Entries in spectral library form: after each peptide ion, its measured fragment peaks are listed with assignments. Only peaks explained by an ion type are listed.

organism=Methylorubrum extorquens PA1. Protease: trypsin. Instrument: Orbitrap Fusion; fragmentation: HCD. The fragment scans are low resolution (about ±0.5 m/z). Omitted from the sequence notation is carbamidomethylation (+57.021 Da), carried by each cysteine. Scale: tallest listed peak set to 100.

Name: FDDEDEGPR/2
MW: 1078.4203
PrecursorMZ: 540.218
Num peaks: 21
175.21 12 y1+
235.08 66 a2+
245.05 8 b2-H2O+
263.07 46 b2+
272.16 8 y2+
329.12 48 y3+
360.08 11 b3-H2O+
378.13 15 b3+
440.17 6 y4-H2O+
458.17 40 y4+
489.26 6 b4-H2O+
531.32 7 precursor-H2O++
573.26 35 y5+
574.24 11 y5+ M+1
702.40 26 y6+
703.42 9 y6+ M+1
817.38 100 y7+
818.35 29 y7+ M+1
914.46 6 y8-H2O+
932.39 56 y8+
933.47 17 y8+ M+1
Match confidence: 0.99